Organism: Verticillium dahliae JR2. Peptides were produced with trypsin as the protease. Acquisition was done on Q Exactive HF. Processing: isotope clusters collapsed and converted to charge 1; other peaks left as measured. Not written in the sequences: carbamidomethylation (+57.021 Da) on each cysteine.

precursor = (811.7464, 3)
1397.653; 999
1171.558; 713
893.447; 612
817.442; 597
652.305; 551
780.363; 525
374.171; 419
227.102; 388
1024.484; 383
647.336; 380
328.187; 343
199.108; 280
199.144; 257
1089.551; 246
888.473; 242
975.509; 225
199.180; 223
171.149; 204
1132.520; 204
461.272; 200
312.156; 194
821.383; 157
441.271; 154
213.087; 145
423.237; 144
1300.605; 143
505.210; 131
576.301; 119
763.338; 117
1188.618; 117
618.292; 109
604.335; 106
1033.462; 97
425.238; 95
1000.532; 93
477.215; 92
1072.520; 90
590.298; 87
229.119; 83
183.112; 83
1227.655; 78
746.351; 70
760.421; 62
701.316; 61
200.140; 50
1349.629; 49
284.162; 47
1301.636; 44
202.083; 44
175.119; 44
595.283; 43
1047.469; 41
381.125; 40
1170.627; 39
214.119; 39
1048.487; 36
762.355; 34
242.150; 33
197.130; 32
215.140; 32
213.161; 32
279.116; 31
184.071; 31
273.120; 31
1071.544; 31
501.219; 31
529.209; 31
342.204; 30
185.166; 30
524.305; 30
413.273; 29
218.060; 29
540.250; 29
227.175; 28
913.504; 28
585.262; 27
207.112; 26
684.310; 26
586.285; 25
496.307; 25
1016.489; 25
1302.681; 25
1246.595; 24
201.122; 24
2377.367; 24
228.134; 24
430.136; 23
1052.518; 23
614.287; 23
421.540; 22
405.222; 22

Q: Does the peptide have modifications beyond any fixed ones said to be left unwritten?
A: No modification to report.

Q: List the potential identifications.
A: VVELYGCPDVLVNSAGIADSNIK
Probability: 0.99

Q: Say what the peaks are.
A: 461.272 = y(4), 576.301 = y(5), 647.336 = y(6), 760.421 = y(7), 817.442 = y(8), 888.473 = y(9), 975.509 = y(10), 1089.551 = y(11), 1188.618 = y(12), 199.144 = b(2), 328.187 = b(3), 441.271 = b(4), 604.335 = b(5), 821.383 = b(7), 1033.462 = b(9), 1132.520 = b(10), 1071.544 = y(11)-H2O, 1072.520 = y(11)-NH3, 171.149 = a(2), 413.273 = a(4), 242.150 = AGI internal, 273.120 = NSA internal, 312.156 = PDV internal, 342.204 = VEL internal, 381.125 = YGC internal, 425.238 = PDVL internal, 430.136 = GCPD internal, 524.305 = PDVLV internal

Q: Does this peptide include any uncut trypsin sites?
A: The peptide contains none.

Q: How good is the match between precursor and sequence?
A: The calculated m/z comes out at 811.7492, for an error of -3.4 ppm.